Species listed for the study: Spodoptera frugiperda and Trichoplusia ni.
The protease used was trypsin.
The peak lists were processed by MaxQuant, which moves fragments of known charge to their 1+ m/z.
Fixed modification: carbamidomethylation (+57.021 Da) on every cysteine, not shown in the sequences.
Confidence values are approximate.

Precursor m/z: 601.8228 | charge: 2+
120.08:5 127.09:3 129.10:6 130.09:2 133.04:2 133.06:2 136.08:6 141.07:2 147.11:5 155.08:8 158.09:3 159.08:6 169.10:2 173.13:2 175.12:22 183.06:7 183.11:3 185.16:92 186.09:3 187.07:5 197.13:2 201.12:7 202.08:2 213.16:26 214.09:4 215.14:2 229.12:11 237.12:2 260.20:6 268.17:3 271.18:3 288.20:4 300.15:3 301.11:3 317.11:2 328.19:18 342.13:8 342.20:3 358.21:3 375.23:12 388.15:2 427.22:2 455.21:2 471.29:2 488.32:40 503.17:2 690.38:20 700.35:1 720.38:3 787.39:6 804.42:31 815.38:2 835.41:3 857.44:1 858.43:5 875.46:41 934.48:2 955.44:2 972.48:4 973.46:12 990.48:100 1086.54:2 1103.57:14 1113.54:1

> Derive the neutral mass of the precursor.
M = (m/z − 1.00728) × 2 = 1201.631 Da.

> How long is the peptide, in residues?
Its length is 11 residues.

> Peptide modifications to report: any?
No, none to report.

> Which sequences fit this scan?
VLDANSDLSIR 99%

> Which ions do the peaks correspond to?
990.48 (y9), 185.16 (a2), 875.46 (y8), 488.32 (y4), 804.42 (y7), 213.16 (b2), 175.12 (y1), 690.38 (y6), 328.19 (b3), 1103.57 (y10), 973.46 (y9-NH3), 375.23 (y3), 229.12 (internal LD), 201.12 (internal LS), 787.39 (y7-NH3), 159.08 (internal DA-CO), 187.07 (internal DA), 858.43 (y8-NH3), 972.48 (y9-H2O), 288.20 (y2), 300.15 (internal LDA), 301.11 (internal DAN), 358.21 (y3-NH3), 158.09 (y1-NH3), 186.09 (internal AN), 183.11 (internal LS-H2O), 271.18 (y2-NH3), 202.08 (internal NS), 173.13 (internal LS-CO), 388.15 (internal DANS), 317.11 (internal NSD), 471.29 (y4-NH3), 1086.54 (y10-NH3), 857.44 (y8-H2O)

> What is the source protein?
Endoplasmin (LOC118262141, A0A9R0EES5, Spodoptera frugiperda), residues 128 to 138 (shared; other genes: 2).

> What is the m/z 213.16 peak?
The ion observed at m/z 213.16 is b2. It represents the first 2 residues (VL), charge 1+.

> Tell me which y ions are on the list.
y1, y2, y3, y4, y6, y7, y8, y9 and y10.